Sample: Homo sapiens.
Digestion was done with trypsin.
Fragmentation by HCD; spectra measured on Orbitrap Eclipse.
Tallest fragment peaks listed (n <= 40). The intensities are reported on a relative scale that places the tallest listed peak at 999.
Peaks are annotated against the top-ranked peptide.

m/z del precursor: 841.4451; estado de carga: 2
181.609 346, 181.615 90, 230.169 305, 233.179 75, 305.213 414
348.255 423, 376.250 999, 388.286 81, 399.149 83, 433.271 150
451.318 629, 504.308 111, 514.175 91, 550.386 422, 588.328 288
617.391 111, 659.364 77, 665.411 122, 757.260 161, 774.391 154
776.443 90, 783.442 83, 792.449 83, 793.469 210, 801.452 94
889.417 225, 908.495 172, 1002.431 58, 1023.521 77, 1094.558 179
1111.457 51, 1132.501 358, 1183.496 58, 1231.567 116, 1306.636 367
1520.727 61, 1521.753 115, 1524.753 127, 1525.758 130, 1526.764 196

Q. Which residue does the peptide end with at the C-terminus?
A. Lysine, symbol K.

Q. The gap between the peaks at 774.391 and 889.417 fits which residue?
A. The observed gap, 115.026, agrees with the residue mass of aspartate (D), 115.027.

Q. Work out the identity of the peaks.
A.
- cleaved tag, 305.213
- a1, 348.255
- b1, 376.250
- internal PDAD, 399.149
- y1, 451.318
- internal PDADD, 514.175
- y2, 550.386
- b3, 588.328
- b4, 659.364
- y3, 665.411
- b5, 774.391
- y4-NH3, 776.443
- y4, 793.469
- b6, 889.417
- y5, 908.495
- y6, 1023.521
- y7, 1094.558
- b8, 1132.501
- b9, 1231.567
- y9, 1306.636

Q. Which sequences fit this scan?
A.
- (tmtpro)-APDADDQDVK(tmtpro) - secure, 99%